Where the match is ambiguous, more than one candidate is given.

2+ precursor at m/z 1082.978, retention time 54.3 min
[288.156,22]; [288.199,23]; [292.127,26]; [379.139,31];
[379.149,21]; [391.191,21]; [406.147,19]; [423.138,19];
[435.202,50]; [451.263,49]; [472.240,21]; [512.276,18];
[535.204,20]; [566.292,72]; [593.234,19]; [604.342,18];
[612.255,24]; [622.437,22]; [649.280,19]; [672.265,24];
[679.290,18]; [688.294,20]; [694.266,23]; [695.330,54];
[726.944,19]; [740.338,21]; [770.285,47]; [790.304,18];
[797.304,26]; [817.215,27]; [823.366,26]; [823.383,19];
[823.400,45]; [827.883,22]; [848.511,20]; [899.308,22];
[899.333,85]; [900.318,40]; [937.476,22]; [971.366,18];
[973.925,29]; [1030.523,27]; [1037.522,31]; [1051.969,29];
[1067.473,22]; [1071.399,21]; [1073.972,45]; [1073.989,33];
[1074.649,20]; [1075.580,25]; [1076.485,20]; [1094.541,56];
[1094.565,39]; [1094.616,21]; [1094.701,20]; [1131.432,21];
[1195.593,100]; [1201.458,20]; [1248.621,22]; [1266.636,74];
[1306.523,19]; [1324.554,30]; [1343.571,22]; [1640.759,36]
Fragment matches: 288.199 (y2), 379.139 (b3), 451.263 (y3), 472.240 (int(TIQE)), 566.292 (y4), 695.330 (y5), 770.285 (b6), 823.400 (y6), 899.333 (b7), 973.925 (y16(2+)), 1037.522 (y8), 1071.399 (b9), 1073.972 (parent-H2O(2+)), 1094.541 (y9), 1195.593 (y10), 1248.621 (y11-H2O), 1266.636 (y11), 1324.554 (b12-H2O)
Peptide: FAC(cam)FDEEATGTIQEDYLR, probability 99%
Mods: carbamidomethylation on C3; Bond coverage: 12 of 17; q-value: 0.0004; Observed mass: 2163.941 Da; Peptide ends: one end was not made by the enzyme

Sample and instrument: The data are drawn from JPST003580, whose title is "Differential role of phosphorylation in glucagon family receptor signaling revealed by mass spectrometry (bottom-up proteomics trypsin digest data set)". In terms of species, the sample is from Homo sapiens. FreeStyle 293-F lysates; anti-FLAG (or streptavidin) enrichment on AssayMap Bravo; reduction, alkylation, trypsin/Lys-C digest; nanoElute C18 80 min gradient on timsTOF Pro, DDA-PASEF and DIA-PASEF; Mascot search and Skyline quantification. Recorded for this sample: strain: FreeStyle 293-F; material: cells; treatment: glucagon (1-29); dose: 1 µM; time: 10 min. Peptides were generated by digestion with trypsin.